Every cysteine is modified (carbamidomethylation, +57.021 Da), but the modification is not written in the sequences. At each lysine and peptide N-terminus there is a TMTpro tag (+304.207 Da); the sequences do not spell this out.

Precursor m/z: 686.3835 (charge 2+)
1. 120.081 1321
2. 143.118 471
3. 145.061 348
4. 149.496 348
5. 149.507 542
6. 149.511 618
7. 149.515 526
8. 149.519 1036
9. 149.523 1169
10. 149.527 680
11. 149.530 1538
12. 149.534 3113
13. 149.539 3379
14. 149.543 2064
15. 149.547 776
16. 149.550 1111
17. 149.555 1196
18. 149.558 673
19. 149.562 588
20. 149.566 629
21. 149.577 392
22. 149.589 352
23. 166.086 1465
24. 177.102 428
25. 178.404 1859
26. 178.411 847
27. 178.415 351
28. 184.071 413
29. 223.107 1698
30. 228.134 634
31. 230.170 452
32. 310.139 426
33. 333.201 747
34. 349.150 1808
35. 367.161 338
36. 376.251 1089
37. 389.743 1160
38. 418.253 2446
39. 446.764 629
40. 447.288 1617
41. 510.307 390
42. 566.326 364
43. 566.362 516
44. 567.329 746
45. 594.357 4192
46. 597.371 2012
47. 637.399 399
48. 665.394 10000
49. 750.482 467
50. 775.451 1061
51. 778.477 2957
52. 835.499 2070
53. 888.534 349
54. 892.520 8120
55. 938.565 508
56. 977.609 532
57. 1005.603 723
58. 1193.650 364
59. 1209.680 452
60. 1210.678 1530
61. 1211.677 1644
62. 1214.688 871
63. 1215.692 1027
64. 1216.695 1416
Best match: AAFALGGLGSGF
Assignment confidence: confident, 99%
Molecular formula: C58[13C]7H99N13[15N]2O17
Calculated mass: 1370.7519 Da
Share of listed intensity explained: 48%
Bonds covered: 11 of 11
Source protein: Multifunctional protein CAD (CAD, P27708)
Residues: 556-567
Neutral mass: 1370.752 Da
Peptide ends: one end was not made by the enzyme
Explained peaks:
1. 120.081 1321 <F immonium>
2. 143.118 471 <?>
3. 145.061 348 <GS internal>
4. 149.496 348 <?>
5. 149.507 542 <?>
6. 149.511 618 <?>
7. 149.515 526 <?>
8. 149.519 1036 <?>
9. 149.523 1169 <?>
10. 149.527 680 <?>
11. 149.530 1538 <?>
12. 149.534 3113 <?>
13. 149.539 3379 <?>
14. 149.543 2064 <?>
15. 149.547 776 <?>
16. 149.550 1111 <?>
17. 149.555 1196 <?>
18. 149.558 673 <?>
19. 149.562 588 <?>
20. 149.566 629 <?>
21. 149.577 392 <?>
22. 149.589 352 <?>
23. 166.086 1465 <y1+>
24. 177.102 428 <?>
25. 178.404 1859 <?>
26. 178.411 847 <?>
27. 178.415 351 <?>
28. 184.071 413 <?>
29. 223.107 1698 <y2+>
30. 228.134 634 <LGG internal>
31. 230.170 452 <?>
32. 310.139 426 <y3+>
33. 333.201 747 <?>
34. 349.150 1808 <y4-H2O+>
35. 367.161 338 <y4+>
36. 376.251 1089 <b1+>
37. 389.743 1160 <?>
38. 418.253 2446 <?>
39. 446.764 629 <?>
40. 447.288 1617 <b2+>
41. 510.307 390 <?>
42. 566.326 364 <?>
43. 566.362 516 <a3+>
44. 567.329 746 <?>
45. 594.357 4192 <b3+>
46. 597.371 2012 <?>
47. 637.399 399 <a4+>
48. 665.394 10000 <b4+>
49. 750.482 467 <a5+>
50. 775.451 1061 <?>
51. 778.477 2957 <b5+>
52. 835.499 2070 <b6+>
53. 888.534 349 <?>
54. 892.520 8120 <b7+>
55. 938.565 508 <?>
56. 977.609 532 <a8+>
57. 1005.603 723 <b8+>
58. 1193.650 364 <?>
59. 1209.680 452 <?>
60. 1210.678 1530 <?>
61. 1211.677 1644 <?>
62. 1214.688 871 <?>
63. 1215.692 1027 <?>
64. 1216.695 1416 <?>

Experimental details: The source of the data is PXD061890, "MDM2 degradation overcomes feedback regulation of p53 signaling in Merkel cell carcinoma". Organism(s): Homo sapiens. The digest was prepared with trypsin. Instrument: Orbitrap Fusion Lumos; fragmentation: HCD.